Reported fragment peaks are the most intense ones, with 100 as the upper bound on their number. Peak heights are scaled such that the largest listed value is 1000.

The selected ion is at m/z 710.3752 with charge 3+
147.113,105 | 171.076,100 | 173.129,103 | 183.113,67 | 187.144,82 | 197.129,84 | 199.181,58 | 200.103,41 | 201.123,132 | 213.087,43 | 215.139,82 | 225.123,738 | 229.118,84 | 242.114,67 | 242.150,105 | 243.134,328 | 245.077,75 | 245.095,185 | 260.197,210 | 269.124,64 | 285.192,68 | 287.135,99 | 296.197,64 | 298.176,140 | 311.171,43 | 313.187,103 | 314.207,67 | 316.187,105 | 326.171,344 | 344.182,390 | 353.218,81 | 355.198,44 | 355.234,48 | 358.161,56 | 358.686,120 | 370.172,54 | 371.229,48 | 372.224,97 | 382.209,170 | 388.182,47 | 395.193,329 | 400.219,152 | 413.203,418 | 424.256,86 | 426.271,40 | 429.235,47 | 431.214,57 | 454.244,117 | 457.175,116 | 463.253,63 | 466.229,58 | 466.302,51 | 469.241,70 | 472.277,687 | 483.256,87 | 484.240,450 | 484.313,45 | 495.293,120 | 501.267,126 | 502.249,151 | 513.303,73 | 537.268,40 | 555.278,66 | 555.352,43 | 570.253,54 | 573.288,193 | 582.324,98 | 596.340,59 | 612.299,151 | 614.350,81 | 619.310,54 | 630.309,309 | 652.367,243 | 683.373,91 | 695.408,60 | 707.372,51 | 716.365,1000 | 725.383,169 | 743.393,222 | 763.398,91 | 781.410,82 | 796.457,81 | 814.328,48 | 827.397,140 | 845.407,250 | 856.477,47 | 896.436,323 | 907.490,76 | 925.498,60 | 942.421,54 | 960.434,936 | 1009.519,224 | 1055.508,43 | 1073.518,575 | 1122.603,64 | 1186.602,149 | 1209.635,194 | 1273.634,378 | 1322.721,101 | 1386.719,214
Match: [Acetyl]-SLTSAAGIISLLDEPM[Oxidation]PDLK 99%
Modifications: acetylation on the N-terminus and oxidation on M16; Matched intensity: 78%; Backbone bonds with an ion: 17 of 19; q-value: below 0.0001; Source protein: 26S proteasome non-ATPase regulatory subunit 1 (Rpn2, Q9V3P6); Residues: 2-21; Organism: Drosophila melanogaster
Peak labels: {"716.365": "y6", "960.434": "y8", "225.123": "b2-H2O", "472.277": "y4", "1073.518": "y9", "484.240": "b5-H2O", "413.203": "b4-H2O", "344.182": "b3", "1273.634": "y11", "326.171": "b3-H2O", "243.134": "b2", "896.436": "y8-CH4SO", "630.309": "b7", "845.407": "y7", "652.367": "y6-CH4SO", "1009.519": "y9-CH4SO", "743.393": "b8", "1386.719": "y12", "260.197": "y2", "1209.635": "y11-CH4SO", "573.288": "b6", "245.095": "internal PM[Oxidation]", "725.383": "b8-H2O", "502.249": "b5", "612.299": "b7-H2O", "1186.602": "y10", "827.397": "y7-H2O", "201.123": "internal IS", "358.686": "y6 2+", "457.175": "internal PM[Oxidation]PD", "242.150": "internal AGI", "316.187": "a3", "147.113": "y1", "313.187": "internal AAGI", "173.129": "internal IS-CO", "1322.721": "y12-CH4SO", "287.135": "internal SAAG", "229.118": "internal LD", "215.139": "a2", "781.410": "y7-CH4SO", "245.077": "internal DE", "314.207": "internal IIS", "183.113": "internal IS-H2O", "555.278": "b6-H2O", "1122.603": "y10-CH4SO", "296.197": "internal IIS-H2O", "925.498": "b10-H2O", "431.214": "b4", "358.161": "internal LDE", "942.421": "y8-H2O", "619.310": "y5", "371.229": "internal GIIS", "355.234": "internal AGII", "429.235": "internal SLLD", "856.477": "b9", "1055.508": "y9-H2O", "213.087": "internal PD", "200.103": "internal AAG", "537.268": "y9 2+"}

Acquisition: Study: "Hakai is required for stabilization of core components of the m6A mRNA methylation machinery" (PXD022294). organism=Drosophila melanogaster. Sample details: strain: S2R+; material: cells; genotype: control knockdown (lacZ dsRNA). Enzyme: trypsin. Acquisition: HCD on Q Exactive Plus.